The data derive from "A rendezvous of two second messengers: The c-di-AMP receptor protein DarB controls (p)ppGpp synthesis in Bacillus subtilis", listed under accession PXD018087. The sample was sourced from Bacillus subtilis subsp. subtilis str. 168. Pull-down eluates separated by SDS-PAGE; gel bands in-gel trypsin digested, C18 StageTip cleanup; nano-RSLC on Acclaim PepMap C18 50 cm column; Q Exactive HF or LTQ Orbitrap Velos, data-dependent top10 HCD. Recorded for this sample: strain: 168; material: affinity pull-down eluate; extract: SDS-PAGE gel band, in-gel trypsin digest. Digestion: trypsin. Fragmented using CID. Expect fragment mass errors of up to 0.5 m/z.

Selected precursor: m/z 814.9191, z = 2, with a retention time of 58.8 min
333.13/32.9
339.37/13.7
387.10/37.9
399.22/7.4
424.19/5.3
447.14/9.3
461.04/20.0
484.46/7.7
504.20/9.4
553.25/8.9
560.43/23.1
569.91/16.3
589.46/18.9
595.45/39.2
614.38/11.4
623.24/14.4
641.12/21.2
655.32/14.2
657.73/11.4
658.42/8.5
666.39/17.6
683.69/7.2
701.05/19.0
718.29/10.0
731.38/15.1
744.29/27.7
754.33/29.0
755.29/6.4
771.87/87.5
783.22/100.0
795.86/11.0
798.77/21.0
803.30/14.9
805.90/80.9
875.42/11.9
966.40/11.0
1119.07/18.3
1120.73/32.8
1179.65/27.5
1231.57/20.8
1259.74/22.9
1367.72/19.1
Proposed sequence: HM(+15.99)LIGGEGLSSVVADK (prob. 90%)
Calculated monoisotopic mass: 1627.8240 Da | Precursor error: -0.2 ppm | Cleavages seen: 4 of 15 | From protein: Surfactin synthase subunit 1 (srfAA, P27206) | Protein's organism: Bacillus subtilis | Observed mass: 1627.824 Da
Annotation: y3 = 333.13 | b7 = 754.33 | b7 isotope = 755.29 | precursor-H2O++ = 805.90 | y9 = 875.42 | b12-H2O = 1179.65 | y13 = 1231.57 | b14 = 1367.72